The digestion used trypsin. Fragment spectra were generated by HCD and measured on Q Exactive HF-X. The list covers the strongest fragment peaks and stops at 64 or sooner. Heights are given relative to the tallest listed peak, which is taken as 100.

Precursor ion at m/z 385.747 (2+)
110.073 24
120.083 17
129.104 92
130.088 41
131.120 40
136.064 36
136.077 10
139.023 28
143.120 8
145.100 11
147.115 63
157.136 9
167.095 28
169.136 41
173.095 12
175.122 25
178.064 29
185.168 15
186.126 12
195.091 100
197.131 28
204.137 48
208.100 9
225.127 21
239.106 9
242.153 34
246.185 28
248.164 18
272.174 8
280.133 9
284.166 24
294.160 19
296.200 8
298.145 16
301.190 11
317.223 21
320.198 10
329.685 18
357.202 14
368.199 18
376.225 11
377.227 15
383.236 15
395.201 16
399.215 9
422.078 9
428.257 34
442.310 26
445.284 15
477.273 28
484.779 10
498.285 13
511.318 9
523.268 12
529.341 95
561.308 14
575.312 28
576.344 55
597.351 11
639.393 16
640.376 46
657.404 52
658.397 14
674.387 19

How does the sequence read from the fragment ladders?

Precursor m/z = 385.747, charge = 2+, neutral mass = 769.479 Da.

y-ion series, C-terminus onward, starting at 19.018 (water plus a proton):
y1 147.115: +128.097 = K
y2 246.185: +99.070 = V
y4 442.310: +196.125 = a gap, perhaps P + V
y5 529.341: +87.031 = S
y6 657.404: +128.063 = Q
Whole peptide (MH+) minus the last y ion: 113.08 = L/I

What the steps support is LQS[196.125 Da]VK; they leave the rest open. Read L as L or I.

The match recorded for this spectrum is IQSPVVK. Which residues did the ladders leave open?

- PV: calculated 196.121, observed 196.125
Total: 769.470 Da calculated, 769.479 Da from the precursor.

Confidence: near certain
Interpreted peaks: 147.115 [y1]; 246.185 [y2]; 442.310 [y4]; 529.341 [y5]; 657.404 [y6]; 242.153 [b2]; 129.104 [y1-H2O]; 130.088 [y1-NH3]; 639.393 [y6-H2O]; 640.376 [y6-NH3]; 320.198 [y6-H2O++]; 225.127 [b2-NH3]; 301.190 [a3]; 284.166 [internal SPV]; 296.200 [internal PVV]; 383.236 [internal SPVV]